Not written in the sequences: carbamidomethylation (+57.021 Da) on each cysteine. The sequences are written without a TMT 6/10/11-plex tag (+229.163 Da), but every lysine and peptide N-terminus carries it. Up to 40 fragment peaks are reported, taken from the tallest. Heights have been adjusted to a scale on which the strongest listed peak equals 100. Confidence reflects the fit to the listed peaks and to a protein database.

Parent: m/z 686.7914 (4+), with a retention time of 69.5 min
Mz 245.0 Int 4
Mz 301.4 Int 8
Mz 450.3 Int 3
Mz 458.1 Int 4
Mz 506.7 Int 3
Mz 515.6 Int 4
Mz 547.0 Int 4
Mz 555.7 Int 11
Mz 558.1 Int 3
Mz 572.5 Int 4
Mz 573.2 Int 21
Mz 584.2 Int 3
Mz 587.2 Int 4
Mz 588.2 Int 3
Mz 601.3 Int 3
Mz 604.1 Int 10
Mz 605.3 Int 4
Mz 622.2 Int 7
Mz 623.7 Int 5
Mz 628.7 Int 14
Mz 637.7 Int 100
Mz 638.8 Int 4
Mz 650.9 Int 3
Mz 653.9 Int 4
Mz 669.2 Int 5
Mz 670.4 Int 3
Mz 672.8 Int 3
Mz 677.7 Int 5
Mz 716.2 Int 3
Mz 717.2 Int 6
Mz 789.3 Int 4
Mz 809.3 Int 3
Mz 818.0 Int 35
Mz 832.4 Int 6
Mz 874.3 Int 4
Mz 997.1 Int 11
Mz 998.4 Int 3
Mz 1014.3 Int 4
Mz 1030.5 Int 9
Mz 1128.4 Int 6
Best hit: SAS(ph)PDDDLGSSNWEAADLGNEER
Assignment confidence: medium, 75%
Lower-ranked matches: S(ph)ASPDDDLGSSNWEAADLGNEER (very low, 10%)
Organism: Homo sapiens
Annotation under the best match: y(4) 547.0, b(8)(2+) 555.7, y(5)-17 587.2, y(5) 604.1, y(5)+i 605.3, b(11)-98(2+) 622.2, b(5)-98 669.2, y(6) 717.2, y(14)(2+) 789.3, y(15)(2+) 818.0, y(7) 832.4, y(16)(2+) 874.3, b(7) 997.1, b(17)(2+) 1014.3

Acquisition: Sample species: Homo sapiens. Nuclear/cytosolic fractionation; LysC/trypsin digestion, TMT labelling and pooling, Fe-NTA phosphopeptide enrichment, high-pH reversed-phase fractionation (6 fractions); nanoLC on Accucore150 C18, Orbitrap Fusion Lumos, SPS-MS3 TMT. Enzyme used for proteolysis: trypsin. Instrument: Orbitrap Fusion Lumos (fragmentation by CID). Fragment m/z values are accurate only to about 0.5.